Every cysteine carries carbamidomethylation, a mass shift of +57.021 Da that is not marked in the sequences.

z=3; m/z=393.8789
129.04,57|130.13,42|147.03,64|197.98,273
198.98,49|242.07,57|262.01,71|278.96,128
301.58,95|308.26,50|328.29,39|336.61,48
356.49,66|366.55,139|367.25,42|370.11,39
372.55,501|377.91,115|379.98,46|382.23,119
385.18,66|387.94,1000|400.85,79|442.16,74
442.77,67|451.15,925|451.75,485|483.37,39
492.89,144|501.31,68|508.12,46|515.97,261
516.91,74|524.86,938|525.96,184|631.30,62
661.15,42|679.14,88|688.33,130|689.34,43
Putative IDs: {"MM[Oxidation]TGAGNILKK": "good, 90%", "M[Oxidation]MTGAGNILKK": "speculative, 5%"}
The site of the modification is ambiguous.
Mass error: -0.2 ppm; Share of listed intensity explained: 60%; Residues whose order the peaks leave open: I8-K10
Peak labels (top candidate): 129.04 y1-H2O, 147.03 y1, 278.96 b2, 308.26 y5++, 336.61 y6++, 372.55 y7++, 379.98 b3, 387.94 parent-H2O+++, 400.85 y8++, 451.15 y9++, 483.37 y4-H2O, 501.31 y4, 508.12 b5, 524.86 y10++, 661.15 b7-H2O, 679.14 b7

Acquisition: The sample: run type: standard; material: synthetic tryptic peptide pool. Fragmentation was carried out by CID, with Orbitrap Fusion ETD as the instrument. The fragment scans are low resolution (about ±0.5 m/z). Material: synthetic peptides.